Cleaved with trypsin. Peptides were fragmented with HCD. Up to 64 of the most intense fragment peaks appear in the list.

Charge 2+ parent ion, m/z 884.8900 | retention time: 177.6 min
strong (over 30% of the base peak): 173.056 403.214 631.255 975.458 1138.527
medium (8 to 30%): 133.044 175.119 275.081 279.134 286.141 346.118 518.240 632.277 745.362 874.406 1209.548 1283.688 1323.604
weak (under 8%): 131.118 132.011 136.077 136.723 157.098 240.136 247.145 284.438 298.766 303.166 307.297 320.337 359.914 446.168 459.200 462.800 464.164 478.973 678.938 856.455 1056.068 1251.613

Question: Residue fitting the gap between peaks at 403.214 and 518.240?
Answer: Observed difference: 115.026. Matching residue: aspartate (D). Residue mass: 115.027.

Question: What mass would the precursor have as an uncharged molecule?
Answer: It comes to 1767.765 Da, via (m/z − 1.00728) × 2.

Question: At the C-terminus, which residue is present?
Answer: Arginine (R)

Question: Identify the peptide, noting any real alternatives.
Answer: [Carbamyl]-EIC[Carbamidomethyl]NAYTELNDPMR, 99%

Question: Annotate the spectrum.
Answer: imm. C(cam) at 133.04 | imm. Y at 136.08 | b1 at 173.06 | y1 at 175.12 | internal C[Carbamidomethyl]N at 275.08 | b2 at 286.14 | internal C[Carbamidomethyl]NA at 346.12 | y3 at 403.21 | b3 at 446.17 | internal IC[Carbamidomethyl]NA at 459.20 | y4 at 518.24 | b5 at 631.26 | y5 at 632.28 | y6 at 745.36 | y7 at 874.41 | y8 at 975.46 | y9 at 1138.53 | y10 at 1209.55 | y11 at 1323.60

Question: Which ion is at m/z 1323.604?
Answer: Ion: y11. m/z: 1323.604. Corresponds to the last 11 residues (NAYTELNDPMR), charge 1+.

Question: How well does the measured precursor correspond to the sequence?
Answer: The deviation from the calculated m/z of 884.8851 is +5.6 ppm.